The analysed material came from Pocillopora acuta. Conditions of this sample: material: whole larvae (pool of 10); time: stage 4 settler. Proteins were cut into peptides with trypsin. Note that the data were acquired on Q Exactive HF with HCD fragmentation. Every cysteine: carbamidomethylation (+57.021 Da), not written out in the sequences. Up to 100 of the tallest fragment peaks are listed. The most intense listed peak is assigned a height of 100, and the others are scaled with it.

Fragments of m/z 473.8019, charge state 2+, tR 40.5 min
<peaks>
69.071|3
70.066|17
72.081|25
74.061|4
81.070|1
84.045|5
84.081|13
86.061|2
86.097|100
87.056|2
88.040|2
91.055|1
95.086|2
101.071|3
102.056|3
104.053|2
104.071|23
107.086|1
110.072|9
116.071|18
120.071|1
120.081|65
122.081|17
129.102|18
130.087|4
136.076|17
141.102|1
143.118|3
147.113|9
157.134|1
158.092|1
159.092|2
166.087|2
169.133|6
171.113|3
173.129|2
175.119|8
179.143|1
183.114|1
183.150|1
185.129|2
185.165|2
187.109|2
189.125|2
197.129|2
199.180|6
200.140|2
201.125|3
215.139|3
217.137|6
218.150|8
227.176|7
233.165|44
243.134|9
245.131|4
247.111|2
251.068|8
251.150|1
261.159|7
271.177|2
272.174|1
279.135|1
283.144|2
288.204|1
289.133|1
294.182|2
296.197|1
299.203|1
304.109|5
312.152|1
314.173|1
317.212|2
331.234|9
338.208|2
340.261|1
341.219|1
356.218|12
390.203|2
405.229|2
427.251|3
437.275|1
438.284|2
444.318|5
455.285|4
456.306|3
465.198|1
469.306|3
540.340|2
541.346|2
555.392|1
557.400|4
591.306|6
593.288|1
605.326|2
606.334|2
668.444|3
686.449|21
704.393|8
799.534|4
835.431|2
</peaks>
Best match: FIELLLAK
Conf.: 99%
Formula: C47H79N9O11
Calculated mass: 945.5899 Da
Precursor mass error: -0.7 ppm
Bond coverage: 7 of 7
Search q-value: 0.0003
Peak labels: 84.045 -> Imm-E-H2O, 84.081 -> Imm-K-NH3, 86.097 -> Imm-L/I, 102.056 -> Imm-E, 120.081 -> Imm-F, 129.102 -> y1-H2O, 130.087 -> y1-NH3, 147.113 -> y1, 157.134 -> int(LA-CO), 185.129 -> int(LA), 199.180 -> int(LL-CO), 200.140 -> y2-H2O, 201.125 -> y2-NH3, 215.139 -> int(IE-CO), 218.150 -> y2, 227.176 -> int(LL), 233.165 -> a2, 243.134 -> int(IE), 261.159 -> b2, 331.234 -> y3, 338.208 -> int(IEL-H2O), 340.261 -> int(LLL), 356.218 -> int(IEL), 390.203 -> b3, 444.318 -> y4, 469.306 -> int(IELL), 557.400 -> y5, 686.449 -> y6, 799.534 -> y7